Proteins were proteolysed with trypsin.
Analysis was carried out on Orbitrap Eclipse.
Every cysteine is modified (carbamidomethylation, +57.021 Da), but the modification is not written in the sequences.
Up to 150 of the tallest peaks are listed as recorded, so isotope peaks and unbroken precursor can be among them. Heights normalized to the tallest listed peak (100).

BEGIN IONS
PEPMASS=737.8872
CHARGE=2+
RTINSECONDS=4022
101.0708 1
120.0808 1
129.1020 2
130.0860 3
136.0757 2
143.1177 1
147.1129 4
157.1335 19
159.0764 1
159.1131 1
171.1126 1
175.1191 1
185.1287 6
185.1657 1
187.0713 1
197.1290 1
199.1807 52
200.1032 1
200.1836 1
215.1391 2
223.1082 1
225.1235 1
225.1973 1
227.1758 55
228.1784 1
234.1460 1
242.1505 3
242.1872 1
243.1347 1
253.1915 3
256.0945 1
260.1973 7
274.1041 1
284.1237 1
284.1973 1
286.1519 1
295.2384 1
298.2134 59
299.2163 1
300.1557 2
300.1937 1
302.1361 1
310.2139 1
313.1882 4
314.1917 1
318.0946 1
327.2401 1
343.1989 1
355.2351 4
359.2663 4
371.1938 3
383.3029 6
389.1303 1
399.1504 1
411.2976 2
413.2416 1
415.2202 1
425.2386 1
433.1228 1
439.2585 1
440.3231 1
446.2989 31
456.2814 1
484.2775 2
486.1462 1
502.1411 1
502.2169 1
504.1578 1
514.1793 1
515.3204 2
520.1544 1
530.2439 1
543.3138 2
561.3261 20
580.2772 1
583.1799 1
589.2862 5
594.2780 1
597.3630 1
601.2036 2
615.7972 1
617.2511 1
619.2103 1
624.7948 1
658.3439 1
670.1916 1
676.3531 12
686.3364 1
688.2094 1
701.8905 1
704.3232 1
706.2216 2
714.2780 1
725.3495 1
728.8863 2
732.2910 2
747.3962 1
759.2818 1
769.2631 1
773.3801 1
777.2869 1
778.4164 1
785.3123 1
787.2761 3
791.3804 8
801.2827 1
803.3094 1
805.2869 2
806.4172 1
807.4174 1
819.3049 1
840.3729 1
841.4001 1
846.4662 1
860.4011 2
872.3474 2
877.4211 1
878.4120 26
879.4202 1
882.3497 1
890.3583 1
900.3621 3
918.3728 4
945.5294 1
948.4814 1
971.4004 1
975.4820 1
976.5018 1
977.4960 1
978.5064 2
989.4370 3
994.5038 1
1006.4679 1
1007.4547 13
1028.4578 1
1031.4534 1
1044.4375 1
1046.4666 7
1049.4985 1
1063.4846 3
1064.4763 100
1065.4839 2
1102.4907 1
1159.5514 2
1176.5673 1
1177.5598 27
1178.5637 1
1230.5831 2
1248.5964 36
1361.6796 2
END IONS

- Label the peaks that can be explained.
  1064.4763 is y10, 298.2134 is b3, 227.1758 is b2, 199.1807 is a2, 1248.5964 is y12, 446.2989 is y4, 1177.5598 is y11, 878.4120 is y8, 561.3261 is y5, 157.1335 is internal LA-CO, 1007.4547 is y9, 676.3531 is y6, 791.3804 is y7, 1046.4666 is y10-H2O, 260.1973 is y2, 383.3029 is a4, 185.1287 is internal LA, 589.2862 is y11²⁺, 147.1129 is y1, 359.2663 is y3, 355.2351 is internal LAIG, 989.4370 is y9-H2O, 371.1938 is internal AIGE, 130.0860 is y1-NH3, 242.1505 is internal AIG, 129.1020 is y1-H2O, 300.1557 is internal IGE, 1361.6796 is y13, 411.2976 is b4, 728.8863 is prec-H2O²⁺, 1230.5831 is y12-H2O, 543.3138 is y5-H2O, 860.4011 is y8-H2O, 1065.4839 is y10 13C, 1159.5514 is y11-H2O, 187.0713 is internal GE, 159.0764 is internal GE-CO, 242.1872 is y2-H2O, 274.1041 is internal GES, 433.1228 is internal SDDN[Deamidated], 171.1126 is internal IG, 415.2202 is internal N[Deamidated]SVI, 299.2163 is b3 13C, 228.1784 is b2 13C, 658.3439 is y6-H2O, 302.1361 is internal N[Deamidated]SV, 318.0946 is internal SDD, 615.7972 is y12-H2O²⁺, 284.1237 is internal N[Deamidated]SV-H2O, 389.1303 is internal GESD, 200.1836 is a2 13C, 597.3630 is b6, 143.1177 is internal IG-CO, 300.1937 is internal SVI, 580.2772 is y11-H2O²⁺, 1178.5637 is y11 13C, 256.0945 is internal GES-H2O, 879.4202 is y8 13C

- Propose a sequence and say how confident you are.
  ILAIGESDDN[Deamidated]SVIK, probability 0.99